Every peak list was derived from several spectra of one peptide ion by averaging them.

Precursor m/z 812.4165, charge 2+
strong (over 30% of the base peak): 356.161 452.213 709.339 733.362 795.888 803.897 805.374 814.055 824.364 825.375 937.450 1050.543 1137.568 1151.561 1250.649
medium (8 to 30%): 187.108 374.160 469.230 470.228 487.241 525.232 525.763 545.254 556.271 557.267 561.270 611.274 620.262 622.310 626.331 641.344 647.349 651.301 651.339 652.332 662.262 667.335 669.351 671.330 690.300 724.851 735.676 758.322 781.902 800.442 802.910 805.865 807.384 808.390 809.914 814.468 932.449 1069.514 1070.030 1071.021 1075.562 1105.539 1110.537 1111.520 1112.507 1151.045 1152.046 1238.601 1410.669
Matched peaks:
m/z 452.21: y4
m/z 622.31: y6
m/z 709.34: y7
m/z 824.36: y8
m/z 937.45: y9
m/z 469.23: y9^2
m/z 1050.54: y10
m/z 525.76: y10^2
m/z 1137.57: y11
m/z 1250.65: y12
m/z 733.36: y14^2
m/z 374.16: b4
m/z 487.24: b5
m/z 800.44: b8
m/z 667.34: y13-18^2
m/z 724.85: y14-17^2
m/z 356.16: b4-18
m/z 470.23: b5-17
m/z 556.27: b6-18
m/z 669.35: b7-18
m/z 803.90: p-17^2
m/z 825.38: y8 isotope
Candidates:
#1 ASNTLSIIDSGIGM[Oxidation]TK (confidence 0.99)
Modified residues: oxidation on M14; Molecular formula: C67H118N18O26S; Backbone bonds with an ion: 9 of 15

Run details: Sample origin: Zea mays. Fragmentation by CID.